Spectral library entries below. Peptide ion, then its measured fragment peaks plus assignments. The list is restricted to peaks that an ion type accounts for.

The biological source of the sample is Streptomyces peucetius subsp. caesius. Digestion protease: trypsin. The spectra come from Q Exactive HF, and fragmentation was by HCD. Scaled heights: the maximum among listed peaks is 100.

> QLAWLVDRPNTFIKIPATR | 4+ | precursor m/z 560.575
> moz=158.093 relInt=3.82 ann=y1-NH3
> moz=159.092 relInt=34.35 ann=imm W
> moz=169.097 relInt=5.76 ann=int PA
> moz=175.119 relInt=19.90 ann=y1
> moz=185.165 relInt=2.55 ann=int LV-CO
> moz=213.162 relInt=2.51 ann=int LV
> moz=214.155 relInt=10.10 ann=a2
> moz=222.632 relInt=13.11 ann=y4++
> moz=224.140 relInt=8.37 ann=b2-H2O
> moz=225.123 relInt=4.76 ann=b2-NH3
> moz=230.129 relInt=7.53 ann=int AW-CO
> moz=242.151 relInt=4.60 ann=b2
> moz=242.186 relInt=4.17 ann=int IK
> moz=258.124 relInt=13.01 ann=int AW
> moz=276.167 relInt=3.10 ann=y2
> moz=295.178 relInt=4.90 ann=b3-H2O
> moz=296.159 relInt=2.49 ann=b3-NH3
> moz=313.187 relInt=2.98 ann=b3
> moz=347.207 relInt=9.48 ann=y3
> moz=371.207 relInt=4.55 ann=int LAW
> moz=427.230 relInt=9.29 ann=y4-NH3
> moz=444.257 relInt=100.00 ann=y4
> moz=481.255 relInt=3.08 ann=b4-H2O
> moz=482.242 relInt=6.79 ann=b4-NH3
> moz=543.311 relInt=5.64 ann=y14+++
> moz=557.343 relInt=23.94 ann=y5
> moz=588.326 relInt=3.67 ann=b10-H2O++
> moz=594.346 relInt=3.53 ann=b5-H2O
> moz=638.841 relInt=5.35 ann=b11-H2O++
> moz=643.038 relInt=2.87 ann=y16+++
> moz=685.440 relInt=20.10 ann=y6
> moz=707.423 relInt=4.20 ann=y12++
> moz=712.383 relInt=6.69 ann=b12-H2O++
> moz=768.919 relInt=3.61 ann=b13-H2O++
> moz=769.425 relInt=5.36 ann=b13-NH3++
> moz=777.938 relInt=3.79 ann=b13++
> moz=798.516 relInt=7.23 ann=y7
> moz=814.466 relInt=12.61 ann=y14++
> moz=871.010 relInt=10.32 ann=y15++
> moz=871.508 relInt=12.17 ann=y15++ isotope
> moz=964.544 relInt=4.26 ann=b8-H2O
> moz=1424.755 relInt=2.94 ann=b12-NH3
Match probability: 99%